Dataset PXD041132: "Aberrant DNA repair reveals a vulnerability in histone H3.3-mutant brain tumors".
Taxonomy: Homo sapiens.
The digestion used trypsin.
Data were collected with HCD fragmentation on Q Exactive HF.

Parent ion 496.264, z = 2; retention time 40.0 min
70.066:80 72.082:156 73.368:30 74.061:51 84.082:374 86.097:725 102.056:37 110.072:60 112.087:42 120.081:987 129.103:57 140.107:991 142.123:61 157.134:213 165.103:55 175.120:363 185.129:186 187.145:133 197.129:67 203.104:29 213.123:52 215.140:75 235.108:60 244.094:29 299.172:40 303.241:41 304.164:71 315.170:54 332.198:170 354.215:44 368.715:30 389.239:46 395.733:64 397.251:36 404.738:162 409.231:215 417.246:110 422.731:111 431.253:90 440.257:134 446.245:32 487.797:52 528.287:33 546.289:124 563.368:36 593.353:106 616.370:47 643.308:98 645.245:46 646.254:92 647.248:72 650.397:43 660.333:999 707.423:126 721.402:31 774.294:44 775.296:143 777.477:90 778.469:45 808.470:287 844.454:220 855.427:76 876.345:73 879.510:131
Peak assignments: y1 at 175.120 | y2 at 304.164 | y3 at 417.246 | y4 at 546.289 | y5 at 660.333 | y6 at 844.454 | y6^2+ at 422.731 | b2 at 332.198 | b3 at 446.245 | y5-NH3 at 643.308 | b2-NH3 at 315.170 | internal-NE at 244.094 | internal-K(+56.03)N at 299.172 | immonium L/I at 86.097 | immonium E at 102.056 | immonium R-NH3 at 112.087 | immonium F at 120.081
Assignment: FK(+56.03)NELER, very likely
PTMs: propionylation on K2 | Formula: C44H70N12O14 | Calculated monoisotopic mass: 990.5134 Da | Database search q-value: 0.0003